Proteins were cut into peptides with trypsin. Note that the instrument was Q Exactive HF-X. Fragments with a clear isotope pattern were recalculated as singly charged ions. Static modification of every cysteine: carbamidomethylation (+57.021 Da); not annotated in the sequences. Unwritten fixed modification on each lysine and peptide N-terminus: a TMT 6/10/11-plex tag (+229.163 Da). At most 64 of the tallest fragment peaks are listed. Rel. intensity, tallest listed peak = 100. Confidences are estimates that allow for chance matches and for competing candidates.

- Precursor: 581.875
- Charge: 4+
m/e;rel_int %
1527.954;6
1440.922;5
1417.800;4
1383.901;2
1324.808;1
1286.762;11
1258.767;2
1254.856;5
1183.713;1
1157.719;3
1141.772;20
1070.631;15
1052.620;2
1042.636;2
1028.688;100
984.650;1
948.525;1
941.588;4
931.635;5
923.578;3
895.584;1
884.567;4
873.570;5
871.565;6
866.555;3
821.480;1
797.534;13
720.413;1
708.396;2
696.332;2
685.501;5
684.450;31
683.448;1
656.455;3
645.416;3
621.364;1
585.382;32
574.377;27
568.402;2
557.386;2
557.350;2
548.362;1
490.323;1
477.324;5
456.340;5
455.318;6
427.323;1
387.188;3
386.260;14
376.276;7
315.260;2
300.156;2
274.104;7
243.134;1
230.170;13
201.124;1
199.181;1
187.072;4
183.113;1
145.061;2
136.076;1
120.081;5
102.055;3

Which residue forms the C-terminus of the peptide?
K, that is, lysine.

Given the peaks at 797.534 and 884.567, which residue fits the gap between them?
Subtraction gives 87.033, which matches the residue mass of serine (S) (87.032).

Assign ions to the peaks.
102.055 = imm(E), 145.061 = internal SG, 183.113 = internal LS-H2O, 187.072 = internal GE, 201.124 = internal LS, 230.170 = intact tag, 243.134 = internal LE, 274.104 = internal SGE, 300.156 = internal GEI, 315.260 = a1, 376.276 = y1, 387.188 = internal LSGE, 427.323 = internal PK-CO, 455.318 = internal PK, 456.340 = b2, 477.324 = y2, 557.350 = y3-NH3, 557.386 = a3, 568.402 = internal LPK, 574.377 = y3, 585.382 = b3, 656.455 = a4, 683.448 = y8-H2O++, 684.450 = b4, 797.534 = b5, 866.555 = b6-H2O, 884.567 = b6, 923.578 = b7-H2O, 931.635 = y4, 941.588 = b7, 1028.688 = y5, 1042.636 = a8, 1052.620 = b8-H2O, 1070.631 = b8, 1141.772 = y6, 1183.713 = b9, 1254.856 = y7, 1383.901 = y8, 1440.922 = y9, 1527.954 = y10

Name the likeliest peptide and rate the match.
LLEVLSGEILPKPTK
Match probability: 0.99
Could also be: none

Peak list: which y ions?
y1, y2, y3, y4, y5, y6, y7, y8, y9 and y10.

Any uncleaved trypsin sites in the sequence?
None present.